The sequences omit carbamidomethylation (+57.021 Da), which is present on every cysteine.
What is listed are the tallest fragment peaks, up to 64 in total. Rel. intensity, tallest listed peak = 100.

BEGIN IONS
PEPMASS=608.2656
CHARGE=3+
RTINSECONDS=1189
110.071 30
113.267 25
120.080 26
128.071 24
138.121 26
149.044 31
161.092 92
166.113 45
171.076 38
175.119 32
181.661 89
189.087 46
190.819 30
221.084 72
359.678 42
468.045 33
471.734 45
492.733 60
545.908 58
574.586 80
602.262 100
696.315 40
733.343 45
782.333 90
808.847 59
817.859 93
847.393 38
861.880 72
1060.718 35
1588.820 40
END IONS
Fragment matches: 175.119 [y1 +R]; 166.113 [y2^2+ +R]; 359.678 [y5^2+ +EEE]; 696.315 [y11^2+]; 782.333 [y13^2+ +GD]; 817.859 [y14^2+ +A]; 574.586 [y15^3+ +S]; 189.087 [b2 +TS]; 808.847 [y14-H2O^2+]; 171.076 [b2-H2O]; 161.092 [a2]; 602.262 [precursor-H2O^3+]
Putative peptide: TSAGDDAERSDEEERR
Confidence: 90%
Formula: C68H111N25O34 | Calculated monoisotopic mass: 1821.7725 Da | Share of listed intensity explained: 49% | Bond coverage: 7 of 15 | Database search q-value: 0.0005 | From protein: Conserved protein (Rv2680, O86317) | Taxon: Mycobacterium tuberculosis | Measured neutral mass: 1821.775 Da | Order not shown by the fragments: G4-D5, D6-D11

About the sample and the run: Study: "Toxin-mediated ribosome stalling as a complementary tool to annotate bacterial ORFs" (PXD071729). The material is from Mycobacterium tuberculosis H37Rv. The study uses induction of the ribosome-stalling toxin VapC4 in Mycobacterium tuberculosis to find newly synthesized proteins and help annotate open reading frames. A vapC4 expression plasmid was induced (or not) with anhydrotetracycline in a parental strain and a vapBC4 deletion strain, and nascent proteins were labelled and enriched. The proteins had been digested by trypsin. These spectra were measured on Orbitrap Eclipse.